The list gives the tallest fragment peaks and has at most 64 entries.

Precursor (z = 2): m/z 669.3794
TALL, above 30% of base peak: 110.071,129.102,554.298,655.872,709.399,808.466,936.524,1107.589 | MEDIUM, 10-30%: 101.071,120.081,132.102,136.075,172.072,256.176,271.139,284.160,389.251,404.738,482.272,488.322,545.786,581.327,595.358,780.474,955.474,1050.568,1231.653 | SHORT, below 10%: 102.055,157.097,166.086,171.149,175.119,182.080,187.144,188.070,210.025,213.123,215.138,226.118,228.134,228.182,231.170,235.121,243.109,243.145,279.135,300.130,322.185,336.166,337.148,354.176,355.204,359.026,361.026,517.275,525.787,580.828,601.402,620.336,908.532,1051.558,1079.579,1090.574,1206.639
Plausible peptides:
1. RVPELNVQNGVL (very strong)
Elemental formula: C58H100N18O18; Theoretical neutral mass: 1336.7463 Da; Precursor mass error: -1.5 ppm; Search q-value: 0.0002; Source protein: Splicing factor 3B subunit 1 (SF3B1, O75533); Protein positions: 1137-1148; Species: Homo sapiens; Neutral mass: 1336.744 Da
Matched peaks:
immonium Q 101.071
immonium E 102.055
internal GV-CO 129.102
y1 132.102
internal GV 157.097
internal NG 172.072
internal LN 228.134
a2 228.182
y2 231.170
internal QN 243.109
b2 256.176
internal NGV 271.139
internal QNG 300.130
b6^2 355.204
b7^2 404.738
b4 482.272
b9-NH3^2 517.275
b9^2 525.787
b10-NH3^2 545.786
b10^2 554.298
b5 595.358
b6 709.399
a7 780.474
b7 808.466
a8 908.532
b8 936.524
b9 1050.568
b10 1107.589

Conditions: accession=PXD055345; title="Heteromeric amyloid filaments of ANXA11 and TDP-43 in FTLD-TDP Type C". Sampled organism(s): Homo sapiens. The sample: material: prefrontal cortex, sarkosyl-insoluble filament extract; clinical group: FTLD-TDP type C; extract: sarkosyl-insoluble, chymotrypsin digest; fraction: 4. The sample was digested using chymotrypsin. The mass spectrometer used was Q Exactive Plus, with HCD as the fragmentation method.